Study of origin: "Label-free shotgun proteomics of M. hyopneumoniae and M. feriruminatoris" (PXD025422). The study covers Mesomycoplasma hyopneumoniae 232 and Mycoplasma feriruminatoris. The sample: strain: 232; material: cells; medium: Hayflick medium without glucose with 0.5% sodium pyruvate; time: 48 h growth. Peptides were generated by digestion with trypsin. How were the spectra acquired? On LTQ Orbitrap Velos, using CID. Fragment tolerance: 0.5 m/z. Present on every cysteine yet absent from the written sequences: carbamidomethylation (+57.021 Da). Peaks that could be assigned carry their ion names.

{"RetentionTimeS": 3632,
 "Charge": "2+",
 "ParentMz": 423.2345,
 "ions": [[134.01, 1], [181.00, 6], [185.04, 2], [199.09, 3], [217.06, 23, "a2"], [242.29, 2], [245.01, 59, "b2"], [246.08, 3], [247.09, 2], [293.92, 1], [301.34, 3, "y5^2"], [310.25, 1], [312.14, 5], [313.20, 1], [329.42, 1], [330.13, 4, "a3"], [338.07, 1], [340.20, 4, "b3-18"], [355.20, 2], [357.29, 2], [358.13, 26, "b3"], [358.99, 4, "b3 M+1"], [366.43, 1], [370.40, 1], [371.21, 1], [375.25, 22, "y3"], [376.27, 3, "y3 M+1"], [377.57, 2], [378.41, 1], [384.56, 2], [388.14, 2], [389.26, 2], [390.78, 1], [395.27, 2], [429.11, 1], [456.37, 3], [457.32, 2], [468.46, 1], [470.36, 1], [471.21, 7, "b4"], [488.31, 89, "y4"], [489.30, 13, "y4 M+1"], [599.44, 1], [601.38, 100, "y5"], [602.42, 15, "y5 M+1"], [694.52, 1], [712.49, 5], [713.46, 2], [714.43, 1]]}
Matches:
1) DEIIKLD, probability 0.99
Modified residues: none | Molecular formula: C37H64N8O14 | Calculated monoisotopic mass: 844.4542 Da | Bonds covered: 3 of 6 | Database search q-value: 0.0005 | Protein's organism: Mesomycoplasma hyopneumoniae | Order not shown by the fragments: D1-E2, K5-D7